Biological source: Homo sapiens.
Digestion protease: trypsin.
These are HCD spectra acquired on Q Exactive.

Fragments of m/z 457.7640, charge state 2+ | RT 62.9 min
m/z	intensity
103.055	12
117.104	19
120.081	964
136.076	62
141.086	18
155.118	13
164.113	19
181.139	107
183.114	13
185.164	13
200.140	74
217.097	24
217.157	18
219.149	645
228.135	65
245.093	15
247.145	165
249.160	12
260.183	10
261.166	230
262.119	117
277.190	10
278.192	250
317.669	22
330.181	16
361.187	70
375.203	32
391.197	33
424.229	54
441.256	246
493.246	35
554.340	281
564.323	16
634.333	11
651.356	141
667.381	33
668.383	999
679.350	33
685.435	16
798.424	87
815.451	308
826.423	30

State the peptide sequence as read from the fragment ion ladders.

Given a precursor m/z of 457.7640 and a charge of 2+, the neutral mass equals 913.513 Da.

The y ladder begins at 19.018 (water plus a proton) and is read from the C-terminus:
y1 181.139: +162.121 = R(+6.02)
y2 278.192: +97.053 = P
y3 441.256: +163.064 = Y
y4 554.340: +113.084 = L/I
y5 668.383: +114.043 = N
y6 815.451: +147.068 = F
MH+ - last y ion: 99.07 = V

From the N-terminus, the b series, with one proton (1.007) as its origin:
b2 247.145: +246.138 = a gap that could be F + V
b3 361.187: +114.042 = N

The match is VFNLYPR(+6) (calculated mass 913.512 Da). The masses do not tell L from I, so that choice is not read from the ladders.

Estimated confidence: 0.99
Identified fragments:
  181.139 y1
  278.192 y2
  441.256 y3
  554.340 y4
  668.383 y5
  815.451 y6
  247.145 b2
  361.187 b3
  164.113 y1-NH3
  260.183 y2-H2O
  261.166 y2-NH3
  424.229 y3-NH3
  651.356 y5-NH3
  798.424 y6-NH3
  219.149 a2
  200.140 internal-NL-CO
  228.135 internal-NL
  262.119 internal-FN
  375.203 internal-FNL
  391.197 internal-NLY
  120.081 imm F
  136.076 imm Y